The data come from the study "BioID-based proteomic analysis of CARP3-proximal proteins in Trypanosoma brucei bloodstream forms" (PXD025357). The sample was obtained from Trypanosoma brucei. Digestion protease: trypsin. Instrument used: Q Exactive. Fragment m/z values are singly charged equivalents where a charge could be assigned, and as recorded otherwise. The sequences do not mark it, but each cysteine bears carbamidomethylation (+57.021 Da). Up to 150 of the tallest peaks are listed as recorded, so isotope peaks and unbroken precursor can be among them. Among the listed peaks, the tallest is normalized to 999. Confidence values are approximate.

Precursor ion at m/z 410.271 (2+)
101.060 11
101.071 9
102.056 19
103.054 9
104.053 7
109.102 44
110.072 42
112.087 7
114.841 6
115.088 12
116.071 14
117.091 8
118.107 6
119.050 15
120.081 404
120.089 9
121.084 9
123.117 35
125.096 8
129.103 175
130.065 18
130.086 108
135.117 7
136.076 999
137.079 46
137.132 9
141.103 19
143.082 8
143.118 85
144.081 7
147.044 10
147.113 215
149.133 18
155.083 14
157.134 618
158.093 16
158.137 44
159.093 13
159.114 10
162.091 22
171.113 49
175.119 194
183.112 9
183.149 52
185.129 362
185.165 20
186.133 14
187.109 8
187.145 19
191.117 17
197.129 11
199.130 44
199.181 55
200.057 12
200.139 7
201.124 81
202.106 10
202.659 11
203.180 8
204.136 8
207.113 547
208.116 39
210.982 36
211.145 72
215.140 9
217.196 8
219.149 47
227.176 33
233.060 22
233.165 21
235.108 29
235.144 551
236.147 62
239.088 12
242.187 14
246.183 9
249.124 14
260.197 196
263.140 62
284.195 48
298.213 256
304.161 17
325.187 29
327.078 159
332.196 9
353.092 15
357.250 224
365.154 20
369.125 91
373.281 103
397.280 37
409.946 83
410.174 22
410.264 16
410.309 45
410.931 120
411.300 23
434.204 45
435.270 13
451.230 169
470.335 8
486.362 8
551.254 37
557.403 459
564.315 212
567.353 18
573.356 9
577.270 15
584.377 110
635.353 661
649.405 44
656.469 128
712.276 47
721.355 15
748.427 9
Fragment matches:
  147.113 y_1 +K
  260.197 y_2 +L
  373.281 y_3 +L
  486.362 y_4 +I
  557.403 y_5 +A
  656.469 y_6 +V
  263.140 b_2 +YV
  129.103 y_1-H2O
  130.086 y_1-NH3
  242.187 y_2-H2O
  235.144 a_2
  284.195 VAI internal
  298.213 AIL internal
  397.280 VAIL internal
  411.300 AILL internal
  136.076 immonium Y
  137.079 immonium Y+i
  236.147 a_2+i
Suggested sequence: YVAILLK 95%
Mods: none | Elemental formula: C41H70N8O9 | Calculated mass: 818.5266 Da | Matched intensity: 38% | Backbone bonds with an ion: 6 of 6 | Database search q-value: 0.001 | From protein: Endosomal trafficking protein RME-8, putative (Tb06.2N9.230, Q584Z0) | Position in protein: 1763-1769 | Observed mass: 818.527 Da